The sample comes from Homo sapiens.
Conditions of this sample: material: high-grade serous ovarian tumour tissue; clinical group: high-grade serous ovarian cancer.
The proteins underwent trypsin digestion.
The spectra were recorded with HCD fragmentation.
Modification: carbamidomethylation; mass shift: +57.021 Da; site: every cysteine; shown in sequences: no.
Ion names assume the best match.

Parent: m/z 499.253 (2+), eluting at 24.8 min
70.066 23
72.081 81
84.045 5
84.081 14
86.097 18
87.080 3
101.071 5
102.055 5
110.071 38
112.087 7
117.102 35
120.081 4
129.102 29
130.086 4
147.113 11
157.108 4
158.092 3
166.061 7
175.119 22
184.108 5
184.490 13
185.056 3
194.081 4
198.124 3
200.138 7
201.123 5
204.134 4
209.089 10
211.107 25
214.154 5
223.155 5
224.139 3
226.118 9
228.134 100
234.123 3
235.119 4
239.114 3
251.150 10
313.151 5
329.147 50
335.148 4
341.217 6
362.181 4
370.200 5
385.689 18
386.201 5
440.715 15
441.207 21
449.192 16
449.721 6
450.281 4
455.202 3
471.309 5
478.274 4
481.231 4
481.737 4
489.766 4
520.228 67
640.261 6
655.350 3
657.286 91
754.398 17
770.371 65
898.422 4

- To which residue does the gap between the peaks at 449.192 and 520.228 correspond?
  The spacing comes out at 71.036. That corresponds to alanine (A), residue mass 71.037.

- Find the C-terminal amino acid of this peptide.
  The residue is arginine (R).

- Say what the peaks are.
  y1 +R at 175.119; y2 +C at 335.148; y3 +N at 449.192; y4 +A at 520.228; y5 +H at 657.286; y5++ at 329.147; y6 +I at 770.371; y6++ at 385.689; y7 +Q at 898.422; y7++ at 449.721; b2 +VQ at 228.134; b3 +I at 341.217; b4 +H at 478.274; y1-H2O at 157.108; y1-NH3 at 158.092; y5-NH3 at 640.261; y7-NH3++ at 441.207; b2-NH3 at 211.107; a2 at 200.138; a4 at 450.281; int(IH-CO) at 223.155; int(IH) at 251.150; imm V at 72.081; imm Q-NH3 at 84.045; imm L/I at 86.097; imm Q at 101.071; imm H at 110.071; imm R-NH3 at 112.087

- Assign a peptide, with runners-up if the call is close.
  VQIHANCR (prob. 0.99)

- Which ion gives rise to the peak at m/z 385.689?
  You are looking at y6++ at m/z 385.689, which corresponds to the last 6 residues (IHANCR), charge 2+.

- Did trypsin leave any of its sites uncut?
  It has none.